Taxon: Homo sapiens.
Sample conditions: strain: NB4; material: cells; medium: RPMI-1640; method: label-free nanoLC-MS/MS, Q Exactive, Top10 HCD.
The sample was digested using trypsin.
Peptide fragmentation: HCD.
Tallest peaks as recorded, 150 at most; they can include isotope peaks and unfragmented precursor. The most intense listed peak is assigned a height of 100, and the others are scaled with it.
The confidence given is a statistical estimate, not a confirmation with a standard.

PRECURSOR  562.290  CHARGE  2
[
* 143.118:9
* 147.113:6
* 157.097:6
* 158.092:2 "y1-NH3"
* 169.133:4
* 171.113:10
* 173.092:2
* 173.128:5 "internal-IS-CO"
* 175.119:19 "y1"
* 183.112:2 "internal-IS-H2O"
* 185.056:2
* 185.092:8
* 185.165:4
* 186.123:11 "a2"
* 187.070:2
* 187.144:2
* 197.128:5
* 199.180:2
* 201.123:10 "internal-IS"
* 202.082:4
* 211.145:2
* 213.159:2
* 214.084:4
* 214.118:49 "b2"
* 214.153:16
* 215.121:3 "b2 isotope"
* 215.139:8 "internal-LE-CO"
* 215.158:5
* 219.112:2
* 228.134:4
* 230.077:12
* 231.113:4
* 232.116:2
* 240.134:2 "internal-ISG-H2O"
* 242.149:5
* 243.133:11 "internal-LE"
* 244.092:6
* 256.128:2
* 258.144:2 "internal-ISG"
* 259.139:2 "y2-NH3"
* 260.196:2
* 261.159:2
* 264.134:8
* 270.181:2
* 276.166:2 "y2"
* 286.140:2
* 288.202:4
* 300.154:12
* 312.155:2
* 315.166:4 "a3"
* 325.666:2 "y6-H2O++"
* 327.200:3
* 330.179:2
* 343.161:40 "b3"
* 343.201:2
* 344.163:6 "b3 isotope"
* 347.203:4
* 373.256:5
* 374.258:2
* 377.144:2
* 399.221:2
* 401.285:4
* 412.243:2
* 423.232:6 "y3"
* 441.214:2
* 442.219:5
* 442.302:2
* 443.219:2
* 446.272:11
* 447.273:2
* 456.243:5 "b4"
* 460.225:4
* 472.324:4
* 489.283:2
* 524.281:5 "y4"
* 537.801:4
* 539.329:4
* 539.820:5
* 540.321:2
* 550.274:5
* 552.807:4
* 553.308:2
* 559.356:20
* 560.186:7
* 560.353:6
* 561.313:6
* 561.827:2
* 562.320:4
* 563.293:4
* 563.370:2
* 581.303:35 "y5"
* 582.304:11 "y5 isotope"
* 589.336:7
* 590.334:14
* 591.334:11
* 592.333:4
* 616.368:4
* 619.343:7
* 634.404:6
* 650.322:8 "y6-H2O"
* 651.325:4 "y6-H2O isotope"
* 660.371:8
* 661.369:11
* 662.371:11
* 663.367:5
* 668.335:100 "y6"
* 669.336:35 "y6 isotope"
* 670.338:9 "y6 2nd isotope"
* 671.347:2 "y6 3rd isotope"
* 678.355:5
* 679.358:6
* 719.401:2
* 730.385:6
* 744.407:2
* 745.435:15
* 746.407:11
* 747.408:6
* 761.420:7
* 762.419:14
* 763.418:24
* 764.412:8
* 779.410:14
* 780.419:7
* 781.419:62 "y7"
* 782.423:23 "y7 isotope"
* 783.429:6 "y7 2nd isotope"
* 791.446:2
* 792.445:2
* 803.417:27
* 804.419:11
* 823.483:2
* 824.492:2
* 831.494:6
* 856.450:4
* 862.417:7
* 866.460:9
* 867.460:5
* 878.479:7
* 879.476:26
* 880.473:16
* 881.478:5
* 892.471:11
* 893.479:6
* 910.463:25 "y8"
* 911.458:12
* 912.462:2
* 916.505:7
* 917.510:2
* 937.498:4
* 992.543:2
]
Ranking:
- [Carbamyl]-GLEISGTFTR	99%
Chemical formula: C48H78N14O17; Intensity explained: 43%; Organism: Homo sapiens; Stretches of unproven order: G1-L2